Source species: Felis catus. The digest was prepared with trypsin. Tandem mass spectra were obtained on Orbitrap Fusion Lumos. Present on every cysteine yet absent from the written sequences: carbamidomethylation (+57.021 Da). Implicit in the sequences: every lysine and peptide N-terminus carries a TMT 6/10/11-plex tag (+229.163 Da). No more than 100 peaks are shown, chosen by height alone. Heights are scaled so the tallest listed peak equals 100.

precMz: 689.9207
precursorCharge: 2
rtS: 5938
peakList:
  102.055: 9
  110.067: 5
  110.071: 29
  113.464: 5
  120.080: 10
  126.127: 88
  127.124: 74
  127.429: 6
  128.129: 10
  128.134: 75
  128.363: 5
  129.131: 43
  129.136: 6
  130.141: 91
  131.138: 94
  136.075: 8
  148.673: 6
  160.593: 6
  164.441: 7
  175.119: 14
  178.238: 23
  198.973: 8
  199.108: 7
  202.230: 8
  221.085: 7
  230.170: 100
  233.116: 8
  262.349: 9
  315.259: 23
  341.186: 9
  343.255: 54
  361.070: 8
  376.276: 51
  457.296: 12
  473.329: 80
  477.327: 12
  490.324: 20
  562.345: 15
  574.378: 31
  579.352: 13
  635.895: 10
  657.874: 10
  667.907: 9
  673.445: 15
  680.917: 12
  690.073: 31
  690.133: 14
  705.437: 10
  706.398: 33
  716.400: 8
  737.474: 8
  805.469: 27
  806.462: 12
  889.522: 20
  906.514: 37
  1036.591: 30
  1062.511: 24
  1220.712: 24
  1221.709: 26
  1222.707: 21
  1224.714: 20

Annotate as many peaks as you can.
* 376.276 = y(1) +K
* 473.329 = y(2) +P
* 574.378 = y(3) +T
* 673.445 = y(4) +V
* 889.522 = y(6) +SE
* 1036.591 = y(7) +F
* 343.255 = b(1) +I
* 490.324 = b(2) +F
* 706.398 = b(4) +SE
* 805.469 = b(5) +V
* 906.514 = b(6) +T
* 315.259 = a(1)
* 680.917 = prec-H2O^2
* 199.108 = internal TP
* 102.055 = Imm-E
* 120.080 = Imm-F
* 230.170 = intact tag
* 126.127 = tag reporter
* 127.124 = tag reporter
* 128.129 = tag reporter
* 128.134 = tag reporter
* 129.131 = tag reporter
* 129.136 = tag reporter
* 130.141 = tag reporter
* 131.138 = tag reporter

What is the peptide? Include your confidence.
1. IFSEVTPK (0.99)

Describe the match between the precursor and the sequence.
By calculation the m/z is 689.9210, which means an error of -0.4 ppm.

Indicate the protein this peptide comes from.
NAD-dependent protein deacetylase sirtuin-2 (SIRT2, A0ABI8A887), residues 257 to 264.

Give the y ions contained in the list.
y1, y2, y3, y4, y6 and y7.

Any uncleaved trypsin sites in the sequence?
None.